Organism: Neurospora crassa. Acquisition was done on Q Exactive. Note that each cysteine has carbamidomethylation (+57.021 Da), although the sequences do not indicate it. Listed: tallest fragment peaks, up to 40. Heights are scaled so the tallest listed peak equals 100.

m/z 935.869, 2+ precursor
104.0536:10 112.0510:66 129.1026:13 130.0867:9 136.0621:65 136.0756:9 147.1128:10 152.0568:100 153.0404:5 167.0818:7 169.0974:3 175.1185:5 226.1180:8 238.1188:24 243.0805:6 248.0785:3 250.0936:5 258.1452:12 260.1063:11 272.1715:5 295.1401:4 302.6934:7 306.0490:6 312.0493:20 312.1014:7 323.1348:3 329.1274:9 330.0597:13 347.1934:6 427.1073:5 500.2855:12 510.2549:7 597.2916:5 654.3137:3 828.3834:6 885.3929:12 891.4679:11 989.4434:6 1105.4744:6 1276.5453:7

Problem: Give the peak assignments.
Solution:
| m/z | ion |
|---|---|
| 147.11 | y(1) +K |
| 347.19 | y(3) +AE |
| 510.25 | y(4) +Y |
| 597.29 | y(5) +S |
| 654.31 | y(6) +G |
| 828.38 | y(8) +SS |
| 885.39 | y(9) +G |
| 1105.47 | y(11) +GY |
| 1276.55 | y(13) +GN |
| 260.11 | b(2) +MQ |
| 427.11 | b(3) +S(ph) |
| 129.10 | y(1)-H2O |
| 130.09 | y(1)-NH3 |
| 258.15 | y(2)-H2O |
| 243.08 | b(2)-NH3 |
| 329.13 | b(3)-H3PO4 |
| 226.12 | internal PAG |
| 104.05 | M immonium |
| 136.08 | Y immonium |

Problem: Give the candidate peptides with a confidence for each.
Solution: MQS(ph)PAGNGYGSSGSYAEK - near certain

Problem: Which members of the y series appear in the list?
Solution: y1, y3, y4, y5, y6, y8, y9, y11 and y13.

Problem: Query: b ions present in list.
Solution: b2 and b3.

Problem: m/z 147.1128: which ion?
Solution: m/z 147.1128 is due to y(1), that is, the last residue (K), charge 1+.